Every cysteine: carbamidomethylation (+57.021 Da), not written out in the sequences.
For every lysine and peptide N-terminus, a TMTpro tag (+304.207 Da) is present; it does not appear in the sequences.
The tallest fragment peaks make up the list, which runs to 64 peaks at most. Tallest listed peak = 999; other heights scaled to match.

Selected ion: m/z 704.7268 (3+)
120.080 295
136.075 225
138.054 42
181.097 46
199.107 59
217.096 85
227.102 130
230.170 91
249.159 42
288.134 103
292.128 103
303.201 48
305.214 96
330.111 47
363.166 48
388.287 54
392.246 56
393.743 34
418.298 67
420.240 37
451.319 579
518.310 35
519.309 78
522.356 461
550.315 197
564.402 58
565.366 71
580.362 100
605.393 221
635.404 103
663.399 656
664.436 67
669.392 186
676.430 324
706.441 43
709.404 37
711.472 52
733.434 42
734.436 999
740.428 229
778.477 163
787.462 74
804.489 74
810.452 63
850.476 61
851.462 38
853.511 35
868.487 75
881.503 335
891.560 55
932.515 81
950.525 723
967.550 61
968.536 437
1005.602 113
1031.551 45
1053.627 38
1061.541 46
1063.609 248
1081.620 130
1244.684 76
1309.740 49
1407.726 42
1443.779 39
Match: STGLAFSLYQAM[Oxidation]AK, probability 99%
PTMs: oxidation on M12
Formula: C83[13C]14H156N18[15N]4O27S
Calculated mass: 2111.1582 Da
Share of listed intensity explained: 77%
Source protein: Serpin H1 (Serpinh1, P19324)
Position in protein: 46-59
Organism: Mus musculus
Observed mass: 2111.159 Da
Order not fixed by the main ion series: T2-G3
Assignments:
734.44  b5
950.53  b7-18
663.40  b4
451.32  y1
522.36  y2
968.54  b7
881.50  b6
676.43  y4-64
120.08  immonium F
1063.61  b8-18
740.43  y4
136.08  immonium Y
605.39  y3-64
550.32  b3
669.39  y3
1081.62  b8
292.13  internal YQ
635.40  a4
305.21  cleaved tag
1244.68  b9
868.49  y5
804.49  y5-64
967.55  y6-64
392.25  b1
363.17  internal YQA
1031.55  y6
706.44  a5
1443.78  b11
851.46  y5-17
1053.63  a8
853.51  a6

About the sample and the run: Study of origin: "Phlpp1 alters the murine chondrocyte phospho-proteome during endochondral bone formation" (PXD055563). Source organism: Mus musculus. The sample: material: chondrocytes; extract: phosphopeptide enriched (Fe-NTA); fraction: 11. Proteins were subjected to digestion with trypsin. Instrument | Orbitrap Fusion Lumos.